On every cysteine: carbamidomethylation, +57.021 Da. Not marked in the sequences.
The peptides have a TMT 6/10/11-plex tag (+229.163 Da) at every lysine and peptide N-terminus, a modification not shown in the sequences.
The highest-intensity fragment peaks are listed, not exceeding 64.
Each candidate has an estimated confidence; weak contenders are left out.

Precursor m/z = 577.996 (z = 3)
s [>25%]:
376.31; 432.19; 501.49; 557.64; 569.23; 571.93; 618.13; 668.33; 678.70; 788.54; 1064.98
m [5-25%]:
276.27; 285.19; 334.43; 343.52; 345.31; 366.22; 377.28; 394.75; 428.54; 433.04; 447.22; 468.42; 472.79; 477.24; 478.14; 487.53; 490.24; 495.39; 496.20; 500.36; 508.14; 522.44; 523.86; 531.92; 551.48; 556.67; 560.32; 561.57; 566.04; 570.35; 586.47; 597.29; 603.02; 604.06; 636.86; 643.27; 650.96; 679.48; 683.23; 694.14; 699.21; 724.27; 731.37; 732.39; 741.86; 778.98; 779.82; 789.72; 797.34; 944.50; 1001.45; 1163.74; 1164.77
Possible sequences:
1. LFQIGFEVHSLGR 0.99
Modifications: only the fixed ones; Calculated mass: 1730.9671 Da; Explained intensity: 52%; Cleavages seen: 9 of 12; Protein: UDP-glucose 6-dehydrogenase (PAPYR_8989, A0ABQ8U9G9); Species: Paratrimastix pyriformis
Peak assignments: y5 569.23 | b5 788.54 | y4 432.19 | p-H2O³⁺ 571.93 | y9²⁺ 501.49 | y6 668.33 | y10²⁺ 557.64 | b9²⁺ 650.96 | y7 797.34 | y8²⁺ 472.79 | y5 M+1 570.35 | b4 731.37 | b5 M+1 789.72 | y5²⁺ 285.19 | b8 1163.74 | y9 1001.45 | y8 944.50 | b12²⁺ 779.82 | b2 490.24 | y4 M+1 433.04 | b6²⁺ 468.42 | b11-H2O²⁺ 741.86 | b7-H2O²⁺ 523.86 | b4 M+1 732.39 | b8 M+1 1164.77

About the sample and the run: Origin (species): Paratrimastix pyriformis. Recorded for this sample: material: cells; tmt channels: differential centrifugation subcellular fractions (LOPIT). The proteins were cleaved with trypsin. Fragment spectra were generated by CID and measured on Orbitrap Fusion. Fragments were measured at unit resolution, so match them within 0.5 m/z.